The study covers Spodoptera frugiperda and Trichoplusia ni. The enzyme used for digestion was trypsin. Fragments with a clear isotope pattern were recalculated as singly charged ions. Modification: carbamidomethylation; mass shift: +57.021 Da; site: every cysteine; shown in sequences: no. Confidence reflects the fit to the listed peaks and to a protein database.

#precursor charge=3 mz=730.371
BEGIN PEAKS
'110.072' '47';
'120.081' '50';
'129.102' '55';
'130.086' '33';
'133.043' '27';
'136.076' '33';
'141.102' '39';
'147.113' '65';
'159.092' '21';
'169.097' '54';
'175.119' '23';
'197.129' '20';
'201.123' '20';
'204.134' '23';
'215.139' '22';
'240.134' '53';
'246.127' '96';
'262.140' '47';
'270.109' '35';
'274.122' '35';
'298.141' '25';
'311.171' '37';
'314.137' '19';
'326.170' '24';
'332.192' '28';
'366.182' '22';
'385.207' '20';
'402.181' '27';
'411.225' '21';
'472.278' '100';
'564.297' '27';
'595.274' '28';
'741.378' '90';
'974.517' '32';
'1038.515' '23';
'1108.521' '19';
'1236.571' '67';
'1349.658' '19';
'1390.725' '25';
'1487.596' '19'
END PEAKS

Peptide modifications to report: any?
No, nothing to report.

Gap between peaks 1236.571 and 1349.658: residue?
The two peaks differ by 113.087; this matches leucine or isoleucine (L/I), residue mass 113.084.

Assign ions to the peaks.
* 147.113 = y1
* 262.140 = y2
* 472.278 = y4
* 741.378 = y7
* 274.122 = b2
* 402.181 = b3
* 1108.521 = b8
* 1236.571 = b9
* 1349.658 = b10
* 129.102 = y1-H2O
* 130.086 = y1-NH3
* 133.043 = a1
* 246.127 = a2
* 197.129 = internal VP
* 270.109 = internal PGD
* 326.170 = internal DPL
* 595.274 = internal PGDPLD
* 110.072 = immonium H
* 120.081 = immonium F
* 159.092 = immonium W

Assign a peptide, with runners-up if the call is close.
CLQVFHHWQIVPGDPLDK, near certain

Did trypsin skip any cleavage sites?
Zero.